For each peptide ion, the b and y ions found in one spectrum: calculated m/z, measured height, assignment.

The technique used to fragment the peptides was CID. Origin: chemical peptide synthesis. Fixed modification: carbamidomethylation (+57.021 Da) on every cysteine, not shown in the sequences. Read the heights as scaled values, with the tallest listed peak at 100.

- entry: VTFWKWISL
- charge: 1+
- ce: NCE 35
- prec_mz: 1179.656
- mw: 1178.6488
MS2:
"348.192","1"[b3]  "518.297","1"[y4]  "534.271","8"[b4]  "646.392","6"[y5]  "662.366","10"[b5]  "832.472","8"[y6]
"848.445","40"[b6]  "961.529","100"[b7]  "979.540","4"[y7]  "1048.562","34"[b8]  "1080.588","1"[y8]

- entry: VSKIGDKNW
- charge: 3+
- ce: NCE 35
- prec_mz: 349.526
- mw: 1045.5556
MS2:
"158.105","2"[b3^2]  "187.108","4"[b2]  "205.097","6"[y1]  "224.121","1"[y3^2]  "243.158","1"[b5^2]  "281.635","2"[y4^2]
"300.671","6"[b6^2]  "310.145","2"[y5^2]  "315.203","2"[b3]  "319.140","6"[y2]  "366.687","1"[y6^2]  "421.740","12"[b8^2]
"428.287","2"[b4]  "430.735","21"[y7^2]  "447.235","5"[y3]  "474.251","100"[y8^2]  "485.308","10"[b5]  "562.262","2"[y4]
"600.335","1"[b6]  "619.283","3"[y5]  "728.430","1"[b7]  "732.367","3"[y6]

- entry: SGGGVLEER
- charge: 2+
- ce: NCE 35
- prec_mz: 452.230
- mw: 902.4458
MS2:
"145.061","2"[b2]  "175.119","2"[y1]  "202.082","2"[b3]  "259.104","6"[b4]  "273.648","1"[y4^2]  "304.162","10"[y2]
"323.182","2"[y5^2]  "351.693","1"[y6^2]  "358.172","54"[b5]  "380.203","7"[y7^2]  "408.714","3"[y8^2]  "433.204","25"[y3]
"471.256","9"[b6]  "546.288","100"[y4]  "600.299","4"[b7]  "645.357","8"[y5]  "702.378","5"[y6]  "729.341","2"[b8]
"759.400","11"[y7]  "816.421","1"[y8]

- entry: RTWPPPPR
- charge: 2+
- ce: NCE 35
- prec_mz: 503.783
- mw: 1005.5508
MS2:
"175.119","26"[y1]  "233.642","2"[y4^2]  "258.156","15"[b2]  "271.148","50"[b4^2]  "272.172","7"[y2]  "282.169","11"[y5^2]
"319.674","18"[b5^2]  "368.200","12"[b6^2]  "369.224","13"[y3]  "375.208","4"[y6^2]  "416.727","18"[b7^2]  "425.732","2"[y7^2]
"444.235","62"[b3]  "466.277","37"[y4]  "541.288","27"[b4]  "563.330","100"[y5]  "638.341","30"[b5]  "735.394","13"[b6]
"749.409","46"[y6]  "832.446","44"[b7]  "850.457","84"[y7]

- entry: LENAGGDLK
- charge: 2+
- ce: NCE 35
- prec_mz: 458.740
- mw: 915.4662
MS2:
"147.113","1"[y1]  "243.134","36"[b2]  "245.137","1"[y5^2]  "260.197","15"[y2]  "337.677","3"[y7^2]  "357.177","6"[b3]
"375.224","1"[y3]  "402.198","1"[y8^2]  "428.214","10"[b4]  "432.245","3"[y4]  "485.235","1"[b5]  "489.267","21"[y5]
"542.257","1"[b6]  "560.304","12"[y6]  "657.284","15"[b7]  "674.347","100"[y7]  "770.368","2"[b8]  "803.389","7"[y8]

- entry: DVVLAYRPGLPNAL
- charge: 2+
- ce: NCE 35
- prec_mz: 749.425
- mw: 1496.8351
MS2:
"215.103","1"[b2]  "314.171","10"[b3]  "317.182","1"[y3]  "409.232","1"[b7^2]  "414.235","52"[y4]  "419.251","1"[y8^2]
"427.255","8"[b4]  "486.269","2"[b9^2]  "498.292","18"[b5]  "527.319","5"[y5]  "536.301","1"[y10^2]  "584.340","1"[y6]
"591.338","1"[b11^2]  "592.843","8"[y11^2]  "642.377","10"[y12^2]  "648.359","4"[b12^2]  "661.356","20"[b6]  "681.393","94"[y7]
"683.878","32"[b13^2]  "691.911","1"[y13^2]  "817.457","100"[b7]  "837.494","35"[y8]  "914.509","1"[b8]  "971.531","3"[b9]
"1000.557","37"[y9]  "1071.595","20"[y10]  "1084.615","85"[b10]  "1181.668","1"[b11]  "1184.679","8"[y11]  "1283.747","1"[y12]
"1295.711","1"[b12]  "1366.748","1"[b13]

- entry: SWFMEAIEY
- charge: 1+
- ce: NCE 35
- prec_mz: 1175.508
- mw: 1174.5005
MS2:
"421.187","2"[b3]  "424.208","1"[y3]  "495.245","3"[y4]  "552.228","2"[b4]  "624.288","2"[y5]  "681.270","8"[b5]
"752.307","50"[b6]  "755.328","3"[y6]  "865.391","77"[b7]  "902.396","4"[y7]  "994.434","100"[b8]  "1088.476","1"[y8]

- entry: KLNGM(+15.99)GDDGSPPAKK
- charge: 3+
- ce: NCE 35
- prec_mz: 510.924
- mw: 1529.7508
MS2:
"147.113","1"[y1]  "207.129","1"[b4^2]  "222.152","1"[y4^2]  "242.186","4"[b2]  "270.679","46"[y5^2]  "275.208","1"[y2]
"280.647","1"[b5^2]  "309.157","1"[b6^2]  "314.195","5"[y6^2]  "342.706","16"[y7^2]  "346.245","1"[y3]  "356.229","4"[b3]
"366.671","1"[b7^2]  "400.219","31"[y8^2]  "413.251","3"[b4]  "424.184","5"[b8^2]  "443.298","26"[y4]  "452.695","5"[b9^2]
"457.733","2"[y9^2]  "486.243","4"[y10^2]  "496.211","15"[b10^2]  "540.350","100"[y5]  "544.737","1"[b11^2]  "559.761","1"[y11^2]
"560.286","6"[b5]  "588.272","5"[y12^2]  "593.264","1"[b12^2]  "617.308","2"[b6]  "627.382","10"[y6]  "628.782","4"[b13^2]
"645.293","12"[y13^2]  "684.404","16"[y7]  "692.830","19"[b14^2]  "701.835","54"[y14^2]  "732.334","25"[b7]  "799.431","7"[y8]
"847.361","21"[b8]  "904.383","9"[b9]  "914.458","1"[y9]  "971.479","1"[y10]  "991.415","16"[b10]  "1088.468","1"[b11]
"1175.536","1"[y12]  "1185.521","1"[b12]  "1256.558","1"[b13]

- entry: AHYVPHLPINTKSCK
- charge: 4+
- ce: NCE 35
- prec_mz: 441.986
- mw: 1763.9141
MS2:
"147.113","1"[y1]  "154.075","1"[y2^2]  "186.587","1"[b3^2]  "197.591","1"[y3^2]  "209.103","23"[b2]  "236.121","2"[b4^2]
"261.639","1"[y4^2]  "273.482","1"[b7^3]  "284.648","1"[b5^2]  "307.143","1"[y2]  "312.163","4"[y5^2]  "316.504","3"[y8^3]
"343.527","1"[b9^3]  "353.177","63"[b6^2]  "354.199","6"[y9^3]  "369.184","2"[y6^2]  "372.167","4"[b3]  "394.175","11"[y3]
"399.885","6"[y10^3]  "409.719","31"[b7^2]  "415.224","2"[b11^3]  "425.726","3"[y7^2]  "432.236","48"[y11^3]  "458.245","2"[b8^2]
"465.259","19"[y12^3]  "471.235","4"[b4]  "474.253","100"[y8^2]  "486.933","1"[b13^3]  "514.787","7"[b9^2]  "519.613","33"[y13^3]
"522.270","7"[y4]  "530.795","39"[y9^2]  "540.277","2"[b14^3]  "565.300","3"[y14^3]  "568.288","7"[b5]  "571.809","6"[b10^2]
"599.324","6"[y10^2]  "622.333","2"[b11^2]  "623.318","3"[y5]  "647.850","30"[y11^2]  "686.380","1"[b12^2]  "697.385","1"[y12^2]
"705.347","9"[b6]  "729.896","1"[b13^2]  "737.361","6"[y6]  "818.431","2"[b7]  "850.445","1"[y7]  "915.484","1"[b8]
"947.498","3"[y8]  "1060.582","1"[y9]

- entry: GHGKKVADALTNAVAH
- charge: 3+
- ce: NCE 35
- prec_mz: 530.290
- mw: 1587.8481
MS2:
"156.077","11"[y1]  "195.088","25"[b2]  "199.113","1"[y4^2]  "227.114","17"[y2]  "252.109","2"[b3]  "254.653","1"[b5^2]
"256.135","1"[y5^2]  "304.187","2"[b6^2]  "306.659","4"[y6^2]  "326.182","7"[y3]  "339.706","9"[b7^2]  "363.201","2"[y7^2]
"380.204","21"[b4]  "397.219","44"[y4]  "432.738","20"[b9^2]  "489.280","51"[b10^2]  "491.751","2"[y10^2]  "508.299","6"[b5]
"511.262","33"[y5]  "539.804","9"[b11^2]  "541.285","1"[y11^2]  "596.825","15"[b12^2]  "605.333","7"[y12^2]  "607.367","5"[b6]
"612.310","87"[y6]  "632.344","30"[b13^2]  "669.380","7"[y13^2]  "678.405","6"[b7]  "681.878","42"[b14^2]  "697.891","85"[y14^2]
"717.397","100"[b15^2]  "725.394","23"[y7]  "766.421","1"[y15^2]  "793.432","5"[b8]  "796.431","24"[y8]  "864.469","5"[b9]
"911.458","7"[y9]  "977.553","4"[b10]  "982.495","3"[y10]  "1078.600","1"[b11]  "1081.564","1"[y11]  "1192.643","1"[b12]
"1209.659","1"[y12]  "1263.680","1"[b13]

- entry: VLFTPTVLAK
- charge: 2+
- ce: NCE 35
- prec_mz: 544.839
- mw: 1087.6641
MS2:
"213.160","29"[b2]  "218.150","1"[y2]  "331.234","1"[y3]  "360.228","7"[b3]  "365.229","1"[y7^2]  "438.763","10"[y8^2]
"461.276","10"[b4]  "495.305","2"[y9^2]  "531.350","1"[y5]  "558.329","1"[b5]  "628.403","22"[y6]  "659.376","1"[b6]
"729.451","20"[y7]  "758.445","1"[b7]  "871.529","1"[b8]  "876.519","100"[y8]  "942.566","2"[b9]  "989.603","1"[y9]

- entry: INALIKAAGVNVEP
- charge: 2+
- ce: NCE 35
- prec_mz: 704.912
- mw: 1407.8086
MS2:
"228.134","1"[b2]  "245.113","3"[y2]  "299.171","2"[b3]  "344.182","2"[y3]  "362.739","1"[b7^2]  "398.258","1"[b8^2]
"412.255","4"[b4]  "458.225","10"[y4]  "476.303","1"[b10^2]  "499.287","6"[y10^2]  "525.340","5"[b5]  "533.324","1"[b11^2]
"555.830","1"[y11^2]  "557.293","1"[y5]  "582.859","8"[b12^2]  "591.348","5"[y12^2]  "614.314","5"[y6]  "647.380","100"[b13^2]
"648.370","18"[y13^2]  "653.434","2"[b6]  "685.352","2"[y7]  "724.472","3"[b7]  "756.389","3"[y8]  "795.509","14"[b8]
"852.530","2"[b9]  "884.484","5"[y9]  "951.599","30"[b10]  "997.568","3"[y10]  "1065.641","2"[b11]  "1110.652","1"[y11]
"1164.710","13"[b12]  "1181.689","1"[y12]  "1293.753","8"[b13]  "1295.732","2"[y13]

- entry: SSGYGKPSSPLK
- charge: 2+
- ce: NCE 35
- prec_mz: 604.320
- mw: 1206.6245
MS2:
"175.071","1"[b2]  "232.093","3"[b3]  "260.197","2"[y2]  "290.640","1"[b6^2]  "314.687","1"[y6^2]  "339.166","1"[b7^2]
"357.250","13"[y3]  "378.734","1"[y7^2]  "395.156","8"[b4]  "407.245","3"[y8^2]  "426.198","2"[b9^2]  "444.282","4"[y4]
"452.178","5"[b5]  "474.725","1"[b10^2]  "488.777","9"[y9^2]  "517.287","55"[y10^2]  "531.267","3"[b11^2]  "531.314","3"[y5]
"560.803","17"[y11^2]  "580.273","16"[b6]  "628.366","100"[y6]  "677.325","4"[b7]  "756.461","12"[y7]  "764.357","3"[b8]
"813.483","49"[y8]  "851.389","12"[b9]  "948.442","1"[b10]  "976.546","5"[y9]  "1033.568","8"[y10]  "1061.526","21"[b11]